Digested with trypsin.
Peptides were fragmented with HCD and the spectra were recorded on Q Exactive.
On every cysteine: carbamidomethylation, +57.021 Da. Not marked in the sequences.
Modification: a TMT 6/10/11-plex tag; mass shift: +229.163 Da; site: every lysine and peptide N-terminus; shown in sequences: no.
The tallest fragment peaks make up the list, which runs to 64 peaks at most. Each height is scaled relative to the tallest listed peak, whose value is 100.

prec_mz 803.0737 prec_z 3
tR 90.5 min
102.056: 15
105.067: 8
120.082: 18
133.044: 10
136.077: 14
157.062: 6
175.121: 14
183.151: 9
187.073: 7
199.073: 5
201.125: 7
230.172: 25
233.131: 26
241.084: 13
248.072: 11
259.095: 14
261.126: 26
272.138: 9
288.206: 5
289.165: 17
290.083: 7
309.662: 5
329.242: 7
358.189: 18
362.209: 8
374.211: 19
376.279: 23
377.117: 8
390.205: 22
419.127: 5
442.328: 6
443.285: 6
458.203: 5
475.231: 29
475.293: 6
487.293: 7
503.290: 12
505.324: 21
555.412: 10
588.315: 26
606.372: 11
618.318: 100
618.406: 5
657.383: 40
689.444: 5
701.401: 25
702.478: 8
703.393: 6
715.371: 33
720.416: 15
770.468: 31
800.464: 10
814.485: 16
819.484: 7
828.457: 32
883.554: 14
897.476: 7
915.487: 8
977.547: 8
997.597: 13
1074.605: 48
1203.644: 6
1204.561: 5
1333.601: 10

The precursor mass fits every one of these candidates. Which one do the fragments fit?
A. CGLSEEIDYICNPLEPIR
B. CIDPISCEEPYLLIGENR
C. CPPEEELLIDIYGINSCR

CIDPISCEEPYLLIGENR, option B. Matched fragment ions of the b and y series: 3 for A, 17 for B and 2 for C.

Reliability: 0.99
Fragment matches: y_1 (175.121), y_2 (289.165), y_4 (475.231), y_5 (588.315), y_6 (701.401), y_7 (814.485), y_8 (977.547), y_9 (1074.605), y_10 (1203.644), b_1 (390.205), b_2 (503.290), b_3 (618.318), b_4 (715.371), b_5 (828.457), b_6 (915.487), b_8 (1204.561), b_9 (1333.601), y_2-17 (272.138), y_4-17 (458.203), b_6-18 (897.476), a_1 (362.209), a_2 (475.293), a_5 (800.464), internal-GE (187.073), internal-IS (201.125), internal-PY-28 (233.131), internal-EE-18 (241.084), internal-SC (248.072), internal-EE (259.095), internal-PY (261.126), internal-CE (290.083), internal-PYL (374.211), internal-SCE (377.117), internal-CEE (419.127), internal-PYLL (487.293), Imm-E (102.056), Imm-C(cam) (133.044), Imm-Y (136.077), cleaved tag (230.172)